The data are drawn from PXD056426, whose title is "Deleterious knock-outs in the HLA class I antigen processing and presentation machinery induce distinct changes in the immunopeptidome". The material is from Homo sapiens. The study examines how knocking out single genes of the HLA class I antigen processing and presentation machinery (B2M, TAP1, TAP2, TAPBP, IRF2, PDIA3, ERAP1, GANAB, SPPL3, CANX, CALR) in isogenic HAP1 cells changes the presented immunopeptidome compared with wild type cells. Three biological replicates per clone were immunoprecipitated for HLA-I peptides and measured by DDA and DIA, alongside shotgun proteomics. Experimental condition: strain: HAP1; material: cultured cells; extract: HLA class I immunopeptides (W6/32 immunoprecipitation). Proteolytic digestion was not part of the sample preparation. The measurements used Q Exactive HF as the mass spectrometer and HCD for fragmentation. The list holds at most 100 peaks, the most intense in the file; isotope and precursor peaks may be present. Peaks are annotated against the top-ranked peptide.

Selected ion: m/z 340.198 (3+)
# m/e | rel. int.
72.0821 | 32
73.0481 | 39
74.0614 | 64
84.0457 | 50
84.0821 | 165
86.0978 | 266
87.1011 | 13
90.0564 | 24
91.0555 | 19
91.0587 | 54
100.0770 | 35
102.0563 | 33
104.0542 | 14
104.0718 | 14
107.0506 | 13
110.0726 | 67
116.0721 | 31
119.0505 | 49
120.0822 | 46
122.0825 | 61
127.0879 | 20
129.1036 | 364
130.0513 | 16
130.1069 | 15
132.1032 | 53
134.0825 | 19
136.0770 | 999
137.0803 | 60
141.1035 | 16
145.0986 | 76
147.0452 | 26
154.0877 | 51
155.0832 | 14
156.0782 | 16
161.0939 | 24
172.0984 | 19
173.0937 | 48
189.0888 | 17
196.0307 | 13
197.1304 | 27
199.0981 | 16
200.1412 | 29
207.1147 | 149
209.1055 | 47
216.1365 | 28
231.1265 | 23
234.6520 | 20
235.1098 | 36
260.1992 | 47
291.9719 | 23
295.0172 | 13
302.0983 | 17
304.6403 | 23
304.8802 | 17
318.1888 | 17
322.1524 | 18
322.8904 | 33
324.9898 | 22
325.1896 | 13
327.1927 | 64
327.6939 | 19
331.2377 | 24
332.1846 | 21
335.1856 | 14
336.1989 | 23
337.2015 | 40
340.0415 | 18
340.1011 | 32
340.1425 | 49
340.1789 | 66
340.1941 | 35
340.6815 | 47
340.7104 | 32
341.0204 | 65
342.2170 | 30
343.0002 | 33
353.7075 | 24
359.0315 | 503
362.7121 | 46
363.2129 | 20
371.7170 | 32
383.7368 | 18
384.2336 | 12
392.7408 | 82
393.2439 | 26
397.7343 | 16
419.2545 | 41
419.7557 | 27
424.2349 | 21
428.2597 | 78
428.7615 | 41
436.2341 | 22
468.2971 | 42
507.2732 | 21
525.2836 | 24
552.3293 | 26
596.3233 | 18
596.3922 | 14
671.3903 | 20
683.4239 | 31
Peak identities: 132.1032 y1 +I, 260.1992 y2 +K, 331.2377 y3 +A, 468.2971 y4 +H, 234.6520 y4(2+), 596.3922 y5 +K, 683.4239 y6 +S, 342.2170 y6(2+), 392.7408 y7(2+) +T, 428.2597 y8(2+) +A, 235.1098 b2 +YA, 383.7368 y7-H2O(2+), 419.2545 y8-H2O(2+), 207.1147 a2, 340.1941 precursor(3+), 145.0986 internal AT-CO, 155.0832 internal AT-H2O, 161.0939 internal TS-CO, 173.0937 internal AT, 189.0888 internal TS, 200.1412 internal AK, 209.1055 internal HA, 216.1365 internal SK, 337.2015 internal KHA, 424.2349 internal SKHA, 74.0614 imm. T, 84.0821 imm. K-NH3, 86.0978 imm. L/I, 110.0726 imm. H, 136.0770 imm. Y, 87.1011 imm. L/I M+1, 137.0803 imm. Y M+1, 384.2336 y7-H2O(2+) M+1, 393.2439 y7(2+) M+1, 419.7557 y8-H2O(2+) M+1, 428.7615 y8(2+) M+1
Suggested sequence: YATSKHAKI (99%)
Elemental formula: C46H75N13O13 | Calculated mass: 1017.5607 Da | Explained intensity: 52% | Protein: G2/mitotic-specific cyclin-B1 (CCNB1, P14635) | Species: Homo sapiens | Residues the ladder does not order: none